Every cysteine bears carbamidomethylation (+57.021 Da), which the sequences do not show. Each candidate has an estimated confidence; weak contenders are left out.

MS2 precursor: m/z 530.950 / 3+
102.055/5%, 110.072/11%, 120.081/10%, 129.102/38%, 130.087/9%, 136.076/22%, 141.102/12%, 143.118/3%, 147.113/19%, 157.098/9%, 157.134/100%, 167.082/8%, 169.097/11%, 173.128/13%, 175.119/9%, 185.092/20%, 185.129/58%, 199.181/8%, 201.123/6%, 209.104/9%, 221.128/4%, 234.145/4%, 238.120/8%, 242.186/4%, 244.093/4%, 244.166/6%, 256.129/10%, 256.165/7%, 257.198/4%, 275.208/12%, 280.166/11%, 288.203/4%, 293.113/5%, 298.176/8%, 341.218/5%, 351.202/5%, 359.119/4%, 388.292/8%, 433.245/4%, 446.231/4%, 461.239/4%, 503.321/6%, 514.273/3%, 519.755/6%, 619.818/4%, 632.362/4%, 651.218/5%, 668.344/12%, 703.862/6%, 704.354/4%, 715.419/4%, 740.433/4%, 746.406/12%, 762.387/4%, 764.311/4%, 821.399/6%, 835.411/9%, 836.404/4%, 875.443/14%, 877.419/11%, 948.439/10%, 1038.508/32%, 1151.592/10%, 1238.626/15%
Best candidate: no peptide assigned
Measured neutral mass: 1589.828 Da

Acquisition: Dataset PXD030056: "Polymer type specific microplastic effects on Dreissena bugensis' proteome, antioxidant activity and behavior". Sample origin: Dreissena rostriformis bugensis. Sample details: material: digestive gland. Digestion enzyme: trypsin. Instrument for these spectra: Q Exactive HF-X.